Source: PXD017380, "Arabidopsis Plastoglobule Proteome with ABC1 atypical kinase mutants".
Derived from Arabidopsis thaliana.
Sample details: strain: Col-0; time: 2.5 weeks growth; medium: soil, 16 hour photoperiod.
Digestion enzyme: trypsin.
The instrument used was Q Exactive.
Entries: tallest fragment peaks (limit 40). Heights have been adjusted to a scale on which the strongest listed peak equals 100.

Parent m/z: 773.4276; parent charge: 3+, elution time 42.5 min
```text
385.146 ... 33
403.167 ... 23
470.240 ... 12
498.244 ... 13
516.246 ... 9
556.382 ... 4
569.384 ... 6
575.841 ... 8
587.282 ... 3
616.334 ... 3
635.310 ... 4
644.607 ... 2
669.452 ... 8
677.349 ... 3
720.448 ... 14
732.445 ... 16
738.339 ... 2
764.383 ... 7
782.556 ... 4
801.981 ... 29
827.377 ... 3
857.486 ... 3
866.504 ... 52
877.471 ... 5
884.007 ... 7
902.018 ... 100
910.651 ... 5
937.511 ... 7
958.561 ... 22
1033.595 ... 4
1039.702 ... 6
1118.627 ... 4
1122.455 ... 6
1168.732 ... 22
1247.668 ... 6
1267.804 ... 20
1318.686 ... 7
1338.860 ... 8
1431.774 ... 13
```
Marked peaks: b4-H2O 385.146, b4 403.167, b5-H2O 498.244, b5 516.246, y5 556.382, b6 587.282, y13++ 720.448, y7 782.556, y14++ 801.981, y15-H2O++ 857.486, y15++ 866.504, y16++ 902.018, y8 910.651, y17++ 958.561, y9 1039.702, y10 1168.732, y11 1267.804, y12 1338.860
Likeliest peptide: (pyro)-QFGSLAEYTAVEEKLLALKPK, 99%
Formula: C108H172N24O32
Monoisotopic mass: 2317.2569 Da
Share of listed intensity explained: 74%
Bonds covered: 12 of 20
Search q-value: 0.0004
Measured neutral mass: 2317.261 Da